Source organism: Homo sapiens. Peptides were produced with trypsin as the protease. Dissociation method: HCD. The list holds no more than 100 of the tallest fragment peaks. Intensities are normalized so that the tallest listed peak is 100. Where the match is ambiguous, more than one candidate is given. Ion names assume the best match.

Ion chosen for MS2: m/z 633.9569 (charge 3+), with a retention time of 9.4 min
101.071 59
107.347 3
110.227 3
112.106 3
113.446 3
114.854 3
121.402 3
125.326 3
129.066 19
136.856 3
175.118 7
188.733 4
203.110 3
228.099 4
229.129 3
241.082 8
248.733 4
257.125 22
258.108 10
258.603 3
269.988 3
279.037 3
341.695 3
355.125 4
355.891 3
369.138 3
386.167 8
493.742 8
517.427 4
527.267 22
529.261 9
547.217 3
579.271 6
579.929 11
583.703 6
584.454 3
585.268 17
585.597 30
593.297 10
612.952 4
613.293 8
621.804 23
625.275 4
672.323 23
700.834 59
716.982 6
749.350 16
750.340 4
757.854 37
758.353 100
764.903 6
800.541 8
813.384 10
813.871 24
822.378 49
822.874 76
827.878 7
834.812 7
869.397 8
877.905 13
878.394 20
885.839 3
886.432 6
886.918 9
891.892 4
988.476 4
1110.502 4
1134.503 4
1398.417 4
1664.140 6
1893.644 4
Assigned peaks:
101.07: a2
129.07: b2
175.12: y1
229.13: a3
257.13: b3
258.11: internal QE
369.14: b4-NH3
386.17: b4
493.74: y9^2+
527.27: y5
529.26: y10^2+
593.30: y11^2+
613.29: y12-NH3^2+
621.80: y12^2+
625.28: y6-NH3
672.32: y13^2+
700.83: y14^2+
749.35: y15-NH3^2+
757.85: y15^2+
813.87: y16-NH3^2+
822.38: y16^2+
822.87: y16^2+ isotope
Possible identities:
#1 GAQENGTGQATSRN[Deamidated]GHSAR (0.99)
Modifications: deamidation on N14
Chemical formula: C72H118N30O31
Calculated mass: 1898.8579 Da
Mass error: -4.8 ppm
Explained intensity: 56%
Species: Homo sapiens
Stretches of unproven order: G1-A2, T11-N14, G15-A18